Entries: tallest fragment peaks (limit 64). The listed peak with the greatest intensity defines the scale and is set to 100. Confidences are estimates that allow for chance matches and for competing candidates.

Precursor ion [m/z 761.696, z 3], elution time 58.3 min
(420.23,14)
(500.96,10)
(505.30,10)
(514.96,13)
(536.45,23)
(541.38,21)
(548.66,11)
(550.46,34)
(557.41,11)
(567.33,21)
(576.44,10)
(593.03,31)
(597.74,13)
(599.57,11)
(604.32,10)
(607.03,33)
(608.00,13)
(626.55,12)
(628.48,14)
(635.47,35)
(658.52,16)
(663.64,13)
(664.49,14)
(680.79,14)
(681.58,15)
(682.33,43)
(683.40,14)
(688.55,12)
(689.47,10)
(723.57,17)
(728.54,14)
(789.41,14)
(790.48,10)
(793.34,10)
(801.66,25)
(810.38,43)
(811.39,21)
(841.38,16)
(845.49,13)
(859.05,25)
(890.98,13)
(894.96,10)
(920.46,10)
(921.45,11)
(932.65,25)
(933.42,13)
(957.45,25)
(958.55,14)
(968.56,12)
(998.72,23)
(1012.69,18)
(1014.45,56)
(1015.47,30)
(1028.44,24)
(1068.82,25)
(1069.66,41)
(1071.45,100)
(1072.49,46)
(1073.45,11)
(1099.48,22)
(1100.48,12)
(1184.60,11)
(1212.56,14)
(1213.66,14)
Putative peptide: MGVGMGTHSAVALGGFQDFC[Carbamidomethyl]LK (prob. 99%)
Modifications: carbamidomethylation on C20 | Calculated mass: 2282.0646 Da | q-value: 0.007 | Taxon: Trypanosoma cruzi | Neutral mass: 2282.066 Da | Order not shown by the fragments: M1-V3, G4-V11, L21-K22
What each peak is: y(3) = 420.23 | b(11) 2+ = 514.96 | b(12)-H2O 2+ = 541.38 | b(12) 2+ = 550.46 | y(4) = 567.33 | y(10) 2+ = 593.03 | b(13) 2+ = 607.03 | y(11) 2+ = 628.48 | b(14) 2+ = 635.47 | y(5) = 682.33 | y(5) isotope = 683.40 | y(6)-NH3 = 793.34 | b(17) 2+ = 801.66 | y(6) = 810.38 | y(6) isotope = 811.39 | b(18) 2+ = 859.05 | b(19) 2+ = 932.65 | y(7) = 957.45 | y(7) isotope = 958.55 | y(19) 2+ = 998.72 | b(20) 2+ = 1012.69 | y(8) = 1014.45 | y(8) isotope = 1015.47 | b(11) = 1028.44 | y(9) = 1071.45 | y(9) isotope = 1072.49 | b(12) = 1099.48 | b(12) isotope = 1100.48 | y(10) = 1184.60 | b(13) = 1212.56

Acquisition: Species: Trypanosoma cruzi Dm28c. Conditions of this sample: strain: Dm28c; treatment: pull-down bait TcSub2. Proteolysis: trypsin. Mass spectrometer used: LTQ Orbitrap XL ETD. Fragments were measured at unit resolution, so match them within 0.5 m/z.